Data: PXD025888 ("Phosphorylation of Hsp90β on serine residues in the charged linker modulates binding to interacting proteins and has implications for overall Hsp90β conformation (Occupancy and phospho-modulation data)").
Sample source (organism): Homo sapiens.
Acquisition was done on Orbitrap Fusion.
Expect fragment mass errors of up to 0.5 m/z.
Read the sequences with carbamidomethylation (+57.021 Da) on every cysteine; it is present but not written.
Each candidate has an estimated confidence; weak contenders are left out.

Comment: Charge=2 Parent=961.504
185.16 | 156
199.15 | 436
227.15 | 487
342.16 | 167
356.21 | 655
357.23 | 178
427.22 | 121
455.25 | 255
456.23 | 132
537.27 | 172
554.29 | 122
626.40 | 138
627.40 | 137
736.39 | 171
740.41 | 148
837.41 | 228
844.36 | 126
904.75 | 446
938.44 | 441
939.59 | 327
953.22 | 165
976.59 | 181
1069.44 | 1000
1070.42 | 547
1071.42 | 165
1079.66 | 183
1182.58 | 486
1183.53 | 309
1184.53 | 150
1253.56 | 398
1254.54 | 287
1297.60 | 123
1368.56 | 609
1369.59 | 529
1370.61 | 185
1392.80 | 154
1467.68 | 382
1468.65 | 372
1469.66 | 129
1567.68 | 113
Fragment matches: y1 +R(+10.01) = 185.16; y4 +SHQ = 537.27; y6 +AQ = 736.39; y7 +T = 837.41; y8 +T = 938.44; y9 +M = 1069.44; y10 +I = 1182.58; y11 +A = 1253.56; y12 +D = 1368.56; y13 +V = 1467.68; y16++ +IEV = 904.75; b2 +II = 227.15; b3 +E = 356.21; b4 +V = 455.25; b5 +V = 554.29; b7 +DA = 740.41; a2 = 199.15; a4 = 427.22; b3 iso1 = 357.23; y8 iso1 = 939.59; y9 iso1 = 1070.42; y10 iso1 = 1183.53; y11 iso1 = 1254.54; y12 iso1 = 1369.59; y13 iso1 = 1468.65
Assignment: IIEVVDAIMTTAQSHQR(+10.01)
Confidence: 0.99
Alternatives: none in contention
Modifications: a heavy SILAC label on R17
Calculated mass: 1920.9967 Da
Explained intensity: 80%
Backbone bonds with an ion: 13 of 16
Protein match: ATP-dependent 6-phosphofructokinase, platelet type (PFKP, Q01813)
Residues: 194-210
Observed mass: 1920.993 Da
Order not shown by the fragments: A12-Q13, S14-Q16